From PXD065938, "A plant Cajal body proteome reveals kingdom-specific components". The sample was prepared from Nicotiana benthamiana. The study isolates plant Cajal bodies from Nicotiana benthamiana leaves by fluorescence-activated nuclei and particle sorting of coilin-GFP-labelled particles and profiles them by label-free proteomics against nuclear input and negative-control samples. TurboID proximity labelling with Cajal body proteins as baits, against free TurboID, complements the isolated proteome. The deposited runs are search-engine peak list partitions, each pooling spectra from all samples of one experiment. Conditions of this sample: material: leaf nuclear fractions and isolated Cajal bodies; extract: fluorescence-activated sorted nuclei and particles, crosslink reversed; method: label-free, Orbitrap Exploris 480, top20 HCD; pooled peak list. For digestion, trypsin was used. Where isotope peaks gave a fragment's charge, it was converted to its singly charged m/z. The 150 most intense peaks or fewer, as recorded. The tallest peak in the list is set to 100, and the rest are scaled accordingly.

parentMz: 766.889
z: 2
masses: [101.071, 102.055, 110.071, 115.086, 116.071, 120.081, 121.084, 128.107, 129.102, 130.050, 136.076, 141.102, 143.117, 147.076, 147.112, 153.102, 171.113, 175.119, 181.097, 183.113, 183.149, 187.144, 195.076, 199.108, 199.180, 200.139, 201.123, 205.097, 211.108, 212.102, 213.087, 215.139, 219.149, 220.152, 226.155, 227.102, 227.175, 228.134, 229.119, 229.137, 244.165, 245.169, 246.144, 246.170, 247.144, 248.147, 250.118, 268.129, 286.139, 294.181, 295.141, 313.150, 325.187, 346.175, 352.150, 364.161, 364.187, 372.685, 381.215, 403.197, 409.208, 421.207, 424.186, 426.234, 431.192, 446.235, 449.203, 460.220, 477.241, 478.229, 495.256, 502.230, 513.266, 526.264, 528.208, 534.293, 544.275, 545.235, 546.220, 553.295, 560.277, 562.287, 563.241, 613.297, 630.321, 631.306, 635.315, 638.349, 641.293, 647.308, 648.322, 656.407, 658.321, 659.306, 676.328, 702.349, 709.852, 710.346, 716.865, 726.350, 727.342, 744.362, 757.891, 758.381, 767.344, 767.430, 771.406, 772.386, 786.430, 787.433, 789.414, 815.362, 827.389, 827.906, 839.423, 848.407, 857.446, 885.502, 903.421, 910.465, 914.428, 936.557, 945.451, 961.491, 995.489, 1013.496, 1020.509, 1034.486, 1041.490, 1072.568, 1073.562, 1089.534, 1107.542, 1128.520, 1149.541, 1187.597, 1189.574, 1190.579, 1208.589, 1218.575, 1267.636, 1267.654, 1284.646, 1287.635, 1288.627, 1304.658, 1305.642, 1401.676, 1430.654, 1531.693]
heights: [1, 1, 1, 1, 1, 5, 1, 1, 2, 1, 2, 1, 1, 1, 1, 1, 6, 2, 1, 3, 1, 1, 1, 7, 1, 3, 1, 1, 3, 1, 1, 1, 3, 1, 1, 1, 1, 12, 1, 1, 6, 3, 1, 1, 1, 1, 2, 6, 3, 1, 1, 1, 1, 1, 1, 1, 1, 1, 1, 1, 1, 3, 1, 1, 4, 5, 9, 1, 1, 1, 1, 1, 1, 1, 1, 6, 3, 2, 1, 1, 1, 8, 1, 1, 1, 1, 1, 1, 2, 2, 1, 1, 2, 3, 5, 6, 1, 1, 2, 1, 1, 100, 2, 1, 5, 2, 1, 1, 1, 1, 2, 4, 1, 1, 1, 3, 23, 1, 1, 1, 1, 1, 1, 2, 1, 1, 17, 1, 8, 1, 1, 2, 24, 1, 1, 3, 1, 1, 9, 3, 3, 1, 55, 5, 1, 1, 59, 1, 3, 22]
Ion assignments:
y1 175.119
y4 446.235
y5 560.277
y6 647.308
y7 744.362
y7(2+) 372.685
y8 857.446
y9 1020.509
y10 1107.542
y11 1208.589
y12 1305.642
y13(2+) 710.346
b2 228.134
b3 325.187
b4 426.234
b5 513.266
b6 676.328
b7 789.414
y7-18 726.350
y7-17 727.342
y10-18 1089.534
y11-18 1190.579
y12-18 1287.635
y13-18 1401.676
b2-17 211.108
b4-17 409.208
b5-18 495.256
b6-18 658.321
b6-17 659.306
b7-18 771.406
b7-17 772.386
a2 200.139
prec-17(2+) 758.381
PT-28 internal 171.113
PT-18 internal 181.097
PT internal 199.108
NP internal 212.102
PTS-18 internal 268.129
PTS internal 286.139
NPT-18 internal 295.141
NPT internal 313.150
SYL-18 internal 346.175
TSY internal 352.150
SYL internal 364.187
PTSY internal 449.203
PTSYL internal 562.287
Y immonium 136.076
b2+i 229.137
y12-18+i 1288.627
Best hit: INPTSYLPSNPSSR
Confidence: confident
Modifications: none; Monoisotopic mass: 1531.7631 Da; Cleavages seen: 11 of 13; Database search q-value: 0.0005